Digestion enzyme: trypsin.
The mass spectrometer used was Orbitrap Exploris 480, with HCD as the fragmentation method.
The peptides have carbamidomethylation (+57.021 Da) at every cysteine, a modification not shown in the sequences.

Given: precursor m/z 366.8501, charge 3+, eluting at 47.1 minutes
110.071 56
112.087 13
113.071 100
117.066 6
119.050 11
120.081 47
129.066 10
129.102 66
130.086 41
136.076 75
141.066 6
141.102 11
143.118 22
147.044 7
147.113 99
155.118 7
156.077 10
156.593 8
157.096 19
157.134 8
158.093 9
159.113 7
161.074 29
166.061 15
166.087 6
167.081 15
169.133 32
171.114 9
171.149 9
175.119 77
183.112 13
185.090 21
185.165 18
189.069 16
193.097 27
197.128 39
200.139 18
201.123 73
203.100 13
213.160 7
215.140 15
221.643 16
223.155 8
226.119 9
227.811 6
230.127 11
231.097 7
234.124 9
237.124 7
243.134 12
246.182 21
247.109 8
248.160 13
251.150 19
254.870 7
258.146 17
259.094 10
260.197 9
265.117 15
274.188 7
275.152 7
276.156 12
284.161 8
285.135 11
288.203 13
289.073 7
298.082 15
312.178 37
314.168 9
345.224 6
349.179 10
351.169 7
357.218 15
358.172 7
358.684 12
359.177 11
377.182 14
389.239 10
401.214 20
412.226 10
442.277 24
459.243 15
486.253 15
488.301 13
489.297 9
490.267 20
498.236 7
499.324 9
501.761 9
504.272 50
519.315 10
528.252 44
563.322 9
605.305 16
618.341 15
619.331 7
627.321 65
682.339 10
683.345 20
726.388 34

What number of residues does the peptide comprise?
Residue count: 10.

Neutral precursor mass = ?
Neutral mass: 1097.528 Da; formula: (m/z − 1.00728) × 3.

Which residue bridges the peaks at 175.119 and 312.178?
Here the gap is 137.059, a match for histidine (H) with its residue mass of 137.059.

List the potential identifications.
GMSPVVSEHR - near certain, 99%

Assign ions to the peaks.
175.12 = y_1, 627.32 = y_5, 110.07 = immonium H, 528.25 = y_4, 312.18 = y_2, 726.39 = y_6, 161.07 = a_2, 189.07 = b_2, 112.09 = immonium R-NH3, 412.23 = y_7²⁺, 158.09 = y_1-NH3, 314.17 = y_5²⁺, 156.59 = y_2²⁺, 284.16 = int(SPV), 275.15 = y_7³⁺